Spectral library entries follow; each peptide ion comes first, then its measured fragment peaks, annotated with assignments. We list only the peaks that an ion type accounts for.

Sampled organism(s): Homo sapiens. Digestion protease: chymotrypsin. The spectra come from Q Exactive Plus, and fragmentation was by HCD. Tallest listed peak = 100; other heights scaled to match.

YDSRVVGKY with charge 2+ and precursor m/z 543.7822
136.075	100	immonium Y
182.081	26	y1
186.123	61	GK internal
251.102	13	a2
279.097	8	b2
285.191	3	VGK internal
310.177	5	y2
367.197	11	y3
395.731	7	y7-H2O++
396.226	5	y7-NH3++
404.737	30	y7++
442.277	9	SRVV internal
453.246	7	b8++
453.739	3	y8-NH3++
462.249	23	y8++
522.228	14	b4
534.775	10	p-H2O++
535.273	12	p-NH3++
593.302	5	a5
621.295	12	b5
692.373	20	a6
720.366	41	b6
749.390	4	a7
777.387	38	b7
808.473	11	y7
905.480	24	b8
923.493	20	y8
ID confidence: firm, 99%

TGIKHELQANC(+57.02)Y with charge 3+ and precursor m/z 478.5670
101.071	9	immonium Q
102.055	6	immonium E
110.072	35	immonium H
131.081	5	a2
133.043	33	immonium C(cam)
136.076	100	immonium Y
159.076	12	b2
182.081	47	y1
186.086	5	AN internal
242.150	4	LQ internal
324.100	4	y2-H2O
342.111	8	y2
390.223	5	b7++
427.228	5	LQAN internal
445.249	4	b8-H2O++
445.742	13	b8-NH3++
454.253	23	b8++
480.764	4	b9-H2O++
481.260	11	b9-NH3++
489.772	25	b9++
519.302	8	b5-H2O
538.281	7	b10-NH3++
546.793	20	b10++
626.812	5	b11++
666.358	8	b6
779.441	10	b7
907.497	4	b8
ID confidence: firm, 99%

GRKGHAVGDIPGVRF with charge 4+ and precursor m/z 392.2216
110.072	10	immonium H
120.081	15	immonium F
166.086	7	y1
268.655	5	b5++
288.168	49	y5++
304.174	16	b6++
305.158	7	y2-NH3
353.710	16	b7++
382.220	8	b8++
421.256	8	y3
439.733	100	b9++
478.277	67	y4
496.275	10	b10++
536.302	5	b5
558.306	5	y5-NH3
575.330	54	y5
607.339	5	b6
878.458	7	b9
ID confidence: firm, 99%